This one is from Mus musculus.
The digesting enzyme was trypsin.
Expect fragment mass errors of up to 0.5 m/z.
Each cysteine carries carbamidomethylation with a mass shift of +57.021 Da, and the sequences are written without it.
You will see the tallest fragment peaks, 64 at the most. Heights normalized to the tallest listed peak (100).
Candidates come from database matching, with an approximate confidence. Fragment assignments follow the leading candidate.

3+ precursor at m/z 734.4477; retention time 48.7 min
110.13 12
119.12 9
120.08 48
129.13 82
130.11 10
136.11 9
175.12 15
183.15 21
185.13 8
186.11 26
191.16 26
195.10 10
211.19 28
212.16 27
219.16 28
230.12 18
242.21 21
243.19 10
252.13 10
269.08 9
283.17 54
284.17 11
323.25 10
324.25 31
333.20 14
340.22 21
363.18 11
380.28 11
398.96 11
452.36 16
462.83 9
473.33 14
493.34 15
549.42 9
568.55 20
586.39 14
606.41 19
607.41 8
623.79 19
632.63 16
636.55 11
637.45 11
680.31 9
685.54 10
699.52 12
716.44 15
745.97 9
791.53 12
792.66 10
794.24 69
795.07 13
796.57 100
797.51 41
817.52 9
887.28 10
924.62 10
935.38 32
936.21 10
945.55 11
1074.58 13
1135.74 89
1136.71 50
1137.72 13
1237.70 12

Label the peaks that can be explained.
175.12 is y1 +R | 473.33 is y4 +LAN | 586.39 is y5 +I | 699.52 is y6 +L | 796.57 is y7 +P | 398.96 is y7^2 | 924.62 is y8 +K | 462.83 is y8^2 | 1135.74 is y10 +PN | 568.55 is y10^2 | 632.63 is y11^2 +K | 745.97 is y13^2 +IL | 794.24 is y14^2 +P | 935.38 is y17^2 +PGK | 219.16 is b2 +FA | 333.20 is b3 +N | 191.16 is a2 | 120.08 is imm. F | 797.51 is y7 M+1 | 1136.71 is y10 M+1

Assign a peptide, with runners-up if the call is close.
FANPGKPILKPNKPLILANR, probability 0.99

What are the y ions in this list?
y1, y4, y5, y6, y7, y8, y10, y11, y13, y14 and y17.

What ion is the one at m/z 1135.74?
m/z 1135.74 is due to y10, that is, the last 10 residues (PNKPLILANR), charge 1+.